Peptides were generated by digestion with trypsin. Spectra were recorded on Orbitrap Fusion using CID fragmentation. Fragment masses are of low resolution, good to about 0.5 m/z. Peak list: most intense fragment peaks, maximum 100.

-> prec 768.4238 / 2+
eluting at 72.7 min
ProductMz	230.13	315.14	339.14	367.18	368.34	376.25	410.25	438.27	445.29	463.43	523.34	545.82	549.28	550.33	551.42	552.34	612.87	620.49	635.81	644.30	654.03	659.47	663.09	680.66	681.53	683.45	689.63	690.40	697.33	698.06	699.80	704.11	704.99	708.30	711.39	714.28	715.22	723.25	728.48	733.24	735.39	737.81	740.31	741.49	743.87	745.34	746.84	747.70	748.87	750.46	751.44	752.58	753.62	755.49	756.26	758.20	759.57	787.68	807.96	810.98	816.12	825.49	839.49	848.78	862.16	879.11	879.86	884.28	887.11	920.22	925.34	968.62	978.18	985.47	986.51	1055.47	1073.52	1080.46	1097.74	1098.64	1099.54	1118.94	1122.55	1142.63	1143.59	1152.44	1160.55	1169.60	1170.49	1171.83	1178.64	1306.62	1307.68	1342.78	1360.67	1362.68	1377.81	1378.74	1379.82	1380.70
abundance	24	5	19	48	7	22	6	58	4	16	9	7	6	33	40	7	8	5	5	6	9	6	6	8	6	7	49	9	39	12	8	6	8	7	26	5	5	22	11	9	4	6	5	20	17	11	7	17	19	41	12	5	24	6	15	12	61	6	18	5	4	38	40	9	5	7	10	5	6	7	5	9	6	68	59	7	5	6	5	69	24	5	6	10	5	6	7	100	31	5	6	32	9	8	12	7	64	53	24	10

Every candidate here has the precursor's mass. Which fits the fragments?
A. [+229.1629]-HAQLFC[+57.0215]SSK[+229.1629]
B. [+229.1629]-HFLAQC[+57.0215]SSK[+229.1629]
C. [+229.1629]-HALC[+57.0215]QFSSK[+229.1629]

Which one? C, [+229.1629]-HALC[+57.0215]QFSSK[+229.1629].

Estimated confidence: 99%
Fragment assignments:
339.14 → a1+
367.18 → b1+
368.34 → b1+ isotope
376.25 → y1+
410.25 → a2+
438.27 → b2+
445.29 → y2-H2O+
463.43 → y2+
523.34 → a3+
550.33 → y3+
551.42 → b3+
552.34 → b3+ isotope
683.45 → a4+
697.33 → y4+
711.39 → b4+
759.57 → p-H2O++
825.49 → y5+
839.49 → b5+
985.47 → y6+
1055.47 → b7-H2O+
1073.52 → b7+
1098.64 → y7+
1099.54 → y7+ isotope
1142.63 → b8-H2O+
1160.55 → b8+
1169.60 → y8+
1170.49 → y8+ isotope